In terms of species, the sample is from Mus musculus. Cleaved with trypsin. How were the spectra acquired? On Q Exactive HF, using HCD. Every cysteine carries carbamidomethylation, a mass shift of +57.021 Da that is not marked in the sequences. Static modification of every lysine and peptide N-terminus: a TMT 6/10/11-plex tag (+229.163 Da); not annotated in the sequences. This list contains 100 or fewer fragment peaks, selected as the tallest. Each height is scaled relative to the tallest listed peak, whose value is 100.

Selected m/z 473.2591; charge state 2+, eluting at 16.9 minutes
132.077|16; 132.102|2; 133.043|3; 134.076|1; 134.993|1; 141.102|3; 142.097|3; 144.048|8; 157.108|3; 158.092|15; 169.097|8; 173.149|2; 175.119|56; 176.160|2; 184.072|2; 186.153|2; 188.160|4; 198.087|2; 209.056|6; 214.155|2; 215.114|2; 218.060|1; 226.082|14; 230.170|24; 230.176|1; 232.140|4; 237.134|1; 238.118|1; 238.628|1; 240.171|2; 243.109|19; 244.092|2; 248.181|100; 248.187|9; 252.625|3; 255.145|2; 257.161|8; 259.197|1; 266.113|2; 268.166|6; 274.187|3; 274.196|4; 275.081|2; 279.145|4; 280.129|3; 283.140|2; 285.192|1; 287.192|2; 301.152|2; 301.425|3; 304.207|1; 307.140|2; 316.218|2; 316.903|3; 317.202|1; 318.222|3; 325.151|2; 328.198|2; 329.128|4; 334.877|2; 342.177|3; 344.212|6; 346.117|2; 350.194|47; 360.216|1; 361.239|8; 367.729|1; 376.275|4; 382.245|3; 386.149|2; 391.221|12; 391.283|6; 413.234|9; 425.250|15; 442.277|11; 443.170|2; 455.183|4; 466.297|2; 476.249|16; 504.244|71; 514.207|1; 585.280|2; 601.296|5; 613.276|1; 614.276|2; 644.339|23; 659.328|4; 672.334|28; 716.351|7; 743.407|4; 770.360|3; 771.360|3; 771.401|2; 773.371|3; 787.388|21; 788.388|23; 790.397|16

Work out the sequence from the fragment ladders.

Converting the precursor at m/z 473.2591 (2+) to neutral mass gives 944.504 Da.

Reading the y ions from the C-terminus, with water plus a proton (19.018) as the start:
y1 175.119: +156.101 = R
y2 274.187: +99.068 = V
y4 442.277: +168.090 = a gap that fits A + P (order open)
y6 659.328: +217.051 = a gap that fits C(+57.02) + G (order open)
What remains between the final y ion and the whole peptide (MH+)? 286.18 = G with the terminal +229.16

b ladder as read from the N-terminus, with a proton (1.007) as the base:
b1 287.192: +286.185 = G with the terminal +229.16
b2 344.212: +57.020 = G
b3 504.244: +160.032 = C(+57.02)
b4 601.296: +97.052 = P
b5 672.334: +71.038 = A
b6 771.401: +99.067 = V
Remaining mass between the last b ion and MH+ - H2O: 156.10 = R

The assignment is GGCPAVR, and calculation gives its mass as 944.506 Da.

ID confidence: 95%
Peaks accounted for: 175.119 y1 | 274.187 y2 | 442.277 y4 | 659.328 y6 | 287.192 b1 | 344.212 b2 | 504.244 b3 | 601.296 b4 | 672.334 b5 | 771.401 b6 | 157.108 y1-H2O | 158.092 y1-NH3 | 257.161 y2-NH3 | 328.198 y3-NH3 | 425.250 y4-NH3 | 585.280 y5-NH3 | 259.197 a1 | 316.218 a2 | 476.249 a3 | 644.339 a5 | 743.407 a6 | 268.166 int. PAV | 329.128 int. CPA | 386.149 int. GCPA | 133.043 C(cam) immonium | 230.170 intact tag